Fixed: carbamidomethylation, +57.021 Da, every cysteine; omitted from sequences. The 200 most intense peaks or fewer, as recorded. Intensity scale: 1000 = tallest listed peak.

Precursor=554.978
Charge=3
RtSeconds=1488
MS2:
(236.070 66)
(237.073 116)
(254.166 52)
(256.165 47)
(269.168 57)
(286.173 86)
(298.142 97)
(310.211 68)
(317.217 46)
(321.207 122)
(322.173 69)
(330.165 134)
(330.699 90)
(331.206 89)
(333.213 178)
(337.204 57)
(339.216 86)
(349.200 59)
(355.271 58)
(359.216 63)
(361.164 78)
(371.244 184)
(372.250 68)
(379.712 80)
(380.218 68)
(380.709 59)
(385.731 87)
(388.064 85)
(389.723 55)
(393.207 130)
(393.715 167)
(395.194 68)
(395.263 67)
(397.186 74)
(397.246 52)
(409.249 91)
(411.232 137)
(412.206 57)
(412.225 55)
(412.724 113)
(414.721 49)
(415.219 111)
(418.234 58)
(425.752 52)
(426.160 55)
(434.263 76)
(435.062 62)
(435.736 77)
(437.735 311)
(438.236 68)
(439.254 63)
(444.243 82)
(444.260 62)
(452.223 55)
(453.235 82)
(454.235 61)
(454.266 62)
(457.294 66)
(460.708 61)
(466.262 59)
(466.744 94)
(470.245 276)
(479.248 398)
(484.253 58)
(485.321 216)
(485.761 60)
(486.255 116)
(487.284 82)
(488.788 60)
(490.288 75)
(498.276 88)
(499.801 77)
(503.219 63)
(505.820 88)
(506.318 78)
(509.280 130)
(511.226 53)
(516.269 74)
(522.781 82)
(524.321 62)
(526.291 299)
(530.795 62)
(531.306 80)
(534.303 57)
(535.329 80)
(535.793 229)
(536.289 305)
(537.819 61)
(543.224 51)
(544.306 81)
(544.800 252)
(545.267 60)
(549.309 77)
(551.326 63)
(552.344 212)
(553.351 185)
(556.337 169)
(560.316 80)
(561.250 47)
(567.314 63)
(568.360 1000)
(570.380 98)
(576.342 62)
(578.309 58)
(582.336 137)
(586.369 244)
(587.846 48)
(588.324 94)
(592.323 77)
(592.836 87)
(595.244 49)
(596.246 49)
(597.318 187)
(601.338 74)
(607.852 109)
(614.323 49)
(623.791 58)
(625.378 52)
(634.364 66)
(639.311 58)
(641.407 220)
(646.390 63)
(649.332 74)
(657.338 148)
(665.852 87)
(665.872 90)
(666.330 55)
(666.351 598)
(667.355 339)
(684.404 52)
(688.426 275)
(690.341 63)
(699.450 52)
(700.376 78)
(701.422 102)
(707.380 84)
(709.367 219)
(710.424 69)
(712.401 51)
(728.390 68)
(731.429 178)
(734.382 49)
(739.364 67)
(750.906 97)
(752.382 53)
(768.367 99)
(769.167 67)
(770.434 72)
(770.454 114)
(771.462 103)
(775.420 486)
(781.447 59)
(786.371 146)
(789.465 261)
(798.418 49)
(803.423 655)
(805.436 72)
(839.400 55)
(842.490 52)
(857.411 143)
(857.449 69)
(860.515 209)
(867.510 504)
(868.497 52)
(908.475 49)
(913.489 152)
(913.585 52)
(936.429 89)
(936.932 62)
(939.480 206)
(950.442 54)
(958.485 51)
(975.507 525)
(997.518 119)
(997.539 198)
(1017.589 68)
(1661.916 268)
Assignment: LAEDVFKAAKVASWK
Estimated confidence: likely, 70%
Next best: something unlisted (long shot, 30%)
Identified fragments:
| m/z | ion |
|---|---|
| 789.465 | y7 |
| 860.515 | y8 |
| 775.420 | y14^2+ |
| 803.423 | b7 |
| 437.735 | b8^2+ |
| 665.872 | b13^2+ |
| 842.490 | y8-H2O |
| 393.207 | b7-H2O^2+ |
| 857.449 | b8-NH3 |
| 286.173 | a3 |
| 549.309 | prec-NH3^3+ |
| 438.236 | b8^2+ M+1 |

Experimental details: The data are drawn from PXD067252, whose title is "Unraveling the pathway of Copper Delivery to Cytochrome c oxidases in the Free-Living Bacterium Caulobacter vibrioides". Organism: Caulobacter vibrioides NA1000. Sample details: strain: NA1000; material: whole cells. The digesting enzyme was trypsin. Acquisition was done on timsTOF Pro.